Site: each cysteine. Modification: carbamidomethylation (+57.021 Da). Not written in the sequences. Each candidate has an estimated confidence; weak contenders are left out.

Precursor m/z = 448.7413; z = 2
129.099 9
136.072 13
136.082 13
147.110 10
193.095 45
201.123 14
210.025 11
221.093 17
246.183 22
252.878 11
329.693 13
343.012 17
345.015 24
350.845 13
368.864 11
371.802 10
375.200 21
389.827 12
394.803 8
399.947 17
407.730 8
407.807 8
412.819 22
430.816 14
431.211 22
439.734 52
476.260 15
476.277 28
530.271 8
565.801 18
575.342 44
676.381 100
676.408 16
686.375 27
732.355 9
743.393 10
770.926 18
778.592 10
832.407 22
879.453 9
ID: GYTVTEVK
Estimated confidence: 0.98
Runners-up: nothing close
Modified residues: none
Formula: C40H65N9O14
Calculated mass: 895.4651 Da
Error: +3.3 ppm
Neutral mass: 895.468 Da
Residues whose order the peaks leave open: G1-Y2, T5-E6
What each peak is:
129.099 9 ?
136.072 13 ?
136.082 13 ?
147.110 10 y1
193.095 45 a2
201.123 14 internal-TV
210.025 11 ?
221.093 17 b2
246.183 22 y2
252.878 11 ?
329.693 13 y6-H2O^2+
343.012 17 ?
345.015 24 ?
350.845 13 ?
368.864 11 ?
371.802 10 ?
375.200 21 ?
389.827 12 ?
394.803 8 ?
399.947 17 ?
407.730 8 ?
407.807 8 ?
412.819 22 ?
430.816 14 ?
431.211 22 ?
439.734 52 prec-H2O^2+
476.260 15 ?
476.277 28 y4
530.271 8 ?
565.801 18 ?
575.342 44 y5
676.381 100 y6
676.408 16 ?
686.375 27 ?
732.355 9 b7-H2O
743.393 10 ?
770.926 18 ?
778.592 10 ?
832.407 22 ?
879.453 9 ?

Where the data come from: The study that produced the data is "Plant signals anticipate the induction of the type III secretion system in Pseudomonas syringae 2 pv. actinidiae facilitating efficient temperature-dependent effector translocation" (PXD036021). The sample analysed here came from Pseudomonas syringae. The sample was digested using trypsin. Spectrometer: TripleTOF 5600.